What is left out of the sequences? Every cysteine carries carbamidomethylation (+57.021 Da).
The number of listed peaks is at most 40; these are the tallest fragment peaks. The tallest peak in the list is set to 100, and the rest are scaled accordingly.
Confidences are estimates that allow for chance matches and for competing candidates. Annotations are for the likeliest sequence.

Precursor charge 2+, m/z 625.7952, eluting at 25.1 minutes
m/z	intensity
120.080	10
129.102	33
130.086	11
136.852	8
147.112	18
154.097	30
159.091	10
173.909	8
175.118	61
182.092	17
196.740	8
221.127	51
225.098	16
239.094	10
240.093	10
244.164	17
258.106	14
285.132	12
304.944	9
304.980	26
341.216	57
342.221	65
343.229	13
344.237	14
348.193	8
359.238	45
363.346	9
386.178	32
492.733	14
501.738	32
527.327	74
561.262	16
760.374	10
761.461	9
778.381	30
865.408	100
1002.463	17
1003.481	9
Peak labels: 120.080 is imm F | 159.091 is imm W | 175.118 is y1 | 221.127 is a2 | 386.178 is b3 | 492.733 is y8-18(2+) | 501.738 is y8(2+) | 760.374 is y6-18 | 778.381 is y6 | 865.408 is y7 | 1002.463 is y8
Assignment: TFHSTNTTWR (high, 90%)
Chemical formula: C55H79N17O17
Matched intensity: 39%
Bonds covered: 4 of 9
Precursor neutral mass: 1249.576 Da
Order not fixed by the main ion series: T1-F2, T5-W9

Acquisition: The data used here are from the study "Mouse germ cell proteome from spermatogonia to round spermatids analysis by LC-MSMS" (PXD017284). organism=Mus musculus. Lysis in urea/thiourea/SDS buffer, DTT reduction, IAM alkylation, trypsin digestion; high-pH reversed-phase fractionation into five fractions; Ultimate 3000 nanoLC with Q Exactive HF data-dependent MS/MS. Experimental condition: material: male germ cells; fraction: fraction 4. Enzymatic digestion was performed using trypsin. How were the spectra acquired? On Q Exactive HF, using HCD.